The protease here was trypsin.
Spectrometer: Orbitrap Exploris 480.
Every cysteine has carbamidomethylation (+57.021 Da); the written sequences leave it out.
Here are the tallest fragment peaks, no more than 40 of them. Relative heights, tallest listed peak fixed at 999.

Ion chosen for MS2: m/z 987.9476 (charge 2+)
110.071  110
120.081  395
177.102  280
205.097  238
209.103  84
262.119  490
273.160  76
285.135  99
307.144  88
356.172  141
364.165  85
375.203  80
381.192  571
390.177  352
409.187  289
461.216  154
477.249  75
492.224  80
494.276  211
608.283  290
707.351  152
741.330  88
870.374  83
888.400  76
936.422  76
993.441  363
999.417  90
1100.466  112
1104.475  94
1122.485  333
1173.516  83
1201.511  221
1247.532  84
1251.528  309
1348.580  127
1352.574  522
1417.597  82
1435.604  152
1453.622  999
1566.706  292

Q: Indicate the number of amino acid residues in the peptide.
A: It contains 18 residues.

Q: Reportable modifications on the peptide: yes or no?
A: Negative.

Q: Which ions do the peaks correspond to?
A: 390.177 y3 +HFS | 461.216 y4 +A | 608.283 y5 +F | 707.351 y6 +V | 936.422 y8 +ND | 993.441 y9 +G | 1122.485 y10 +E | 1251.528 y11 +E | 1352.574 y12 +T | 1453.622 y13 +T | 1566.706 y14 +I | 205.097 b2 +GF | 262.119 b3 +G | 409.187 b4 +F | 1104.475 y10-H2O | 1435.604 y13-H2O | 177.102 a2 | 381.192 a4 | 209.103 int. AH | 285.135 int. HF | 356.172 int. FAH | 110.071 imm. H | 120.081 imm. F

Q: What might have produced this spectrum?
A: GFGFITTEEGNDVFAHFS
Confidence: near certain, 99%
Next best: -

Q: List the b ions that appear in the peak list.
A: b2, b3 and b4.

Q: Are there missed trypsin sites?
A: None present.

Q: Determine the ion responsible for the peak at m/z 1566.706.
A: m/z 1566.706 is due to y14, that is, the last 14 residues (ITTEEGNDVFAHFS), charge 1+.

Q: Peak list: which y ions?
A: y3, y4, y5, y6, y8, y9, y10, y11, y12, y13 and y14.